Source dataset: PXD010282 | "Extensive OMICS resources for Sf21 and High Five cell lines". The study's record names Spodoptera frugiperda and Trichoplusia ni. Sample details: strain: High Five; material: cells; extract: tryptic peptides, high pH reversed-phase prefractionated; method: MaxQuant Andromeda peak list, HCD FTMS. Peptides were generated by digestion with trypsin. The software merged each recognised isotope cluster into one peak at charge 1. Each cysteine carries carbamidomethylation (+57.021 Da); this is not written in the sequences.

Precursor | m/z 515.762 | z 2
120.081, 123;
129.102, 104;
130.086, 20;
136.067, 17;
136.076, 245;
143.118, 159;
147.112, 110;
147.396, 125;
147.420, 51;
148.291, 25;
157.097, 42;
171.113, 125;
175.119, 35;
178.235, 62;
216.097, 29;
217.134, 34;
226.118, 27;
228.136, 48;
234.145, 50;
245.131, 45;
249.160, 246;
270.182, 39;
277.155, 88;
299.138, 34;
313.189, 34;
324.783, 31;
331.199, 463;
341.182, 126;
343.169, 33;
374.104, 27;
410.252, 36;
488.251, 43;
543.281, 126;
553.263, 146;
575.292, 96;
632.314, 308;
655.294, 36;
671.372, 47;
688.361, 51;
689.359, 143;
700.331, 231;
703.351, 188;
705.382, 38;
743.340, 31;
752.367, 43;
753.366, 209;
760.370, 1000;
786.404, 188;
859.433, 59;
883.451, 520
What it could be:
- FPDKPDPSK, 99%
Modifications: none
Matched intensity: 39%
Cleavages seen: 7 of 8
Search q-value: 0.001
Species: Trichoplusia ni
Measured neutral mass: 1029.509 Da
Order not fixed by the main ion series: P5-D6
Interpreted peaks: 120.081 [immonium F]; 129.102 [y1-H2O]; 130.086 [y1-NH3]; 147.112 [y1]; 217.134 [a2]; 234.145 [y2]; 245.131 [b2]; 313.189 [y3-H2O]; 331.199 [y3]; 341.182 [internal PDK]; 488.251 [b4]; 543.281 [y5]; 553.263 [internal PDKPD]; 671.372 [y6]; 700.331 [b6]; 786.404 [y7]; 883.451 [y8]